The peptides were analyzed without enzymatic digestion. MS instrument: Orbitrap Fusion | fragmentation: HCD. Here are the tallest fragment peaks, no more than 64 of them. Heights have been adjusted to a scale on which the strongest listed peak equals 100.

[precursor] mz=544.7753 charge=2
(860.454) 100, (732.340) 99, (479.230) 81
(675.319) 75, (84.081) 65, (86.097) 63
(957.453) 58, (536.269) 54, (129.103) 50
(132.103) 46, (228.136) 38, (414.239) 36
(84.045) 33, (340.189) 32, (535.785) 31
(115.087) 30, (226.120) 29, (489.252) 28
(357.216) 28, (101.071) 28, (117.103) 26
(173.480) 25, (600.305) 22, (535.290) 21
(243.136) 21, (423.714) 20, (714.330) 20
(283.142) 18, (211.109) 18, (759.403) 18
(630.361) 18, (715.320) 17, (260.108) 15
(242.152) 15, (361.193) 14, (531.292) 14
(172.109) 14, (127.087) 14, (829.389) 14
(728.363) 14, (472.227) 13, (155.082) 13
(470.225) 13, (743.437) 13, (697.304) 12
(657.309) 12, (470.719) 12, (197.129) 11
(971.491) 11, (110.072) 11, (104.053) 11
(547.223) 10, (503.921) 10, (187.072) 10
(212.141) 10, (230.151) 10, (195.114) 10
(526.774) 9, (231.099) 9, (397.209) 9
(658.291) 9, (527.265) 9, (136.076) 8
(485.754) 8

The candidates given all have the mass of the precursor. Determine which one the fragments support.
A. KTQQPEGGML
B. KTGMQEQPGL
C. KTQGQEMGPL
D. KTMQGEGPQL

D fits best.

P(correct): 99%
Fragment assignments:
84.045,Imm-E-H2O
84.081,Imm-K-NH3
86.097,Imm-L/I
101.071,Imm-Q
104.053,Imm-M
127.087,GP-CO internal
132.103,y1
155.082,GP internal
187.072,GE internal
212.141,b2-H2O
226.120,PQ internal
230.151,b2
242.152,y2-H2O
243.136,y2-NH3
260.108,MQ internal
283.142,GPQ internal
340.189,y3-NH3
357.216,y3
361.193,b3
397.209,y4-NH3
414.239,y4
470.225,b9-H2O(2+)
470.719,b9-NH3(2+)
472.227,b4-NH3
479.230,b9(2+)
489.252,b4
536.269,precursor-NH3(2+)
600.305,y6
657.309,b6-H2O
658.291,b6-NH3
675.319,b6
714.330,b7-H2O
715.320,b7-NH3
728.363,y7
732.340,b7
829.389,b8
957.453,b9
Probably co-isolated: VQTEVNREL (2+), giving b2 228.136, y4 531.292, y5 630.361, y6 759.403, y7 860.454